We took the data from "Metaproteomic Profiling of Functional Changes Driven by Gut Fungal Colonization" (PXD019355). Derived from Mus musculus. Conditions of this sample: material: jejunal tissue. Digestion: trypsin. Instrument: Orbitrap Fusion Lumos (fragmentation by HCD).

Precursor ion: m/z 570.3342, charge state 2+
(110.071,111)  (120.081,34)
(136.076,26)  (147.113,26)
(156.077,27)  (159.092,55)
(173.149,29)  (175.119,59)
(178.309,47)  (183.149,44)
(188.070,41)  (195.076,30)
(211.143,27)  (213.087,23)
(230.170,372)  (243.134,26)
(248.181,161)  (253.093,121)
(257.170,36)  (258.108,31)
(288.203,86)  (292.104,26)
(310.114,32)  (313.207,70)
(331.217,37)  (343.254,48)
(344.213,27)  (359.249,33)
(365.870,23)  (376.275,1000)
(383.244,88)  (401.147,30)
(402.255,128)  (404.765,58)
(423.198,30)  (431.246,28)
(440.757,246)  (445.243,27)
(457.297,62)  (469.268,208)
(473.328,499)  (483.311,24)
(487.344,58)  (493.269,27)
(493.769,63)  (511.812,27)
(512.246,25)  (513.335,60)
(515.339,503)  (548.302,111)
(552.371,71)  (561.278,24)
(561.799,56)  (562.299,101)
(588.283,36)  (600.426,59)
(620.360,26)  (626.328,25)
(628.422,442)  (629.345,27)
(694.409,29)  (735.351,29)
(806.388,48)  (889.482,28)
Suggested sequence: (tmt)-TALIHDGLA
Reliability: 0.99
Modifications: a TMT 6/10/11-plex tag on the N-terminus; Elemental formula: C48[13C]4H87N12[15N]O15; Monoisotopic mass: 1138.6549 Da; Share of listed intensity explained: 39%; Backbone bonds with an ion: 7 of 8; Protein: Small ribosomal subunit protein eS12 (Rps12, P63323); Position in protein: 24-32; Precursor neutral mass: 1138.654 Da; Specificity: one end was not made by the enzyme; Stretches of unproven order: L8-A9
Ions assigned: 110.071: immonium H, 230.170: intact tag, 310.114: internal-HDG, 331.217: b1, 383.244: b5++, 402.255: b2, 423.198: internal-IHDG, 440.757: b6++, 469.268: b7++, 487.344: a3, 512.246: y5, 515.339: b3, 600.426: a4, 628.422: b4